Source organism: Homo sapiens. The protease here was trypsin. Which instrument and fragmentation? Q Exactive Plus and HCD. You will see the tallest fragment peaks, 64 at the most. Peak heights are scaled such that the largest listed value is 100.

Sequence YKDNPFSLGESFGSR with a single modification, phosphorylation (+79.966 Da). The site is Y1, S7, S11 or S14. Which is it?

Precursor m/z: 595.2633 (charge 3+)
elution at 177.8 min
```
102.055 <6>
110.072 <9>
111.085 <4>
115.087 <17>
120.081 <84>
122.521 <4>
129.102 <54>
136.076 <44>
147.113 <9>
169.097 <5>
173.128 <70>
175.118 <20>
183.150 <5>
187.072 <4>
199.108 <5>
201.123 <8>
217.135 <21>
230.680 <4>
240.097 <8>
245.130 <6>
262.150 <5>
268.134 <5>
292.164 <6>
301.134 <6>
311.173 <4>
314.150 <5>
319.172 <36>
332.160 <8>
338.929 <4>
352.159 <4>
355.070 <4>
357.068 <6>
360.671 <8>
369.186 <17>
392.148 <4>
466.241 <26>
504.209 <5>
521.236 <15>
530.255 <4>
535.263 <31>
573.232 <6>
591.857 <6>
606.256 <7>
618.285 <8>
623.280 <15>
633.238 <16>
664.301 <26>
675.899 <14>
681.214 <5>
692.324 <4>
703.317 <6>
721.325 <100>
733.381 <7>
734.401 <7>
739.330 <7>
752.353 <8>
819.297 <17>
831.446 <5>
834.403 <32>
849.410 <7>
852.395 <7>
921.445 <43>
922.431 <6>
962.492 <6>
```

The modification lies on S11, hence YKDNPFSLGES[Phospho]FGSR. Modification at S11 explains y2 at 262.150, y3 at 319.172 and y4 at 466.241; modification at S14 does not. The site that agrees with y5 at 633.238, y7 at 819.297 and b7 at 852.395 is S11 and not S7. The assignment to S11 agrees with b4 at 521.236, y5 at 633.238 and y7 at 819.297, while the assignment to Y1 does not.

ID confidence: almost certain
Ions assigned: immonium E 102.055; immonium F 120.081; immonium Y 136.076; int(SL-CO) 173.128; y1 175.118; int(GE) 187.072; int(SL) 201.123; int(PF-CO) 217.135; int(PF) 245.130; y2 262.150; y5-H3PO4++ 268.134; b2 292.164; b5-NH3++ 301.134; int(PFS-H2O) 314.150; y3 319.172; int(PFS) 332.160; y4 466.241; b4-NH3 504.209; b4 521.236; y5-H3PO4 535.263; b5 618.285; y11-H2O++ 623.280; y5 633.238; y6-H3PO4 664.301; y7-H3PO4 721.325; y7 819.297; y8-H3PO4 834.403; b7 852.395; y9-H3PO4 921.445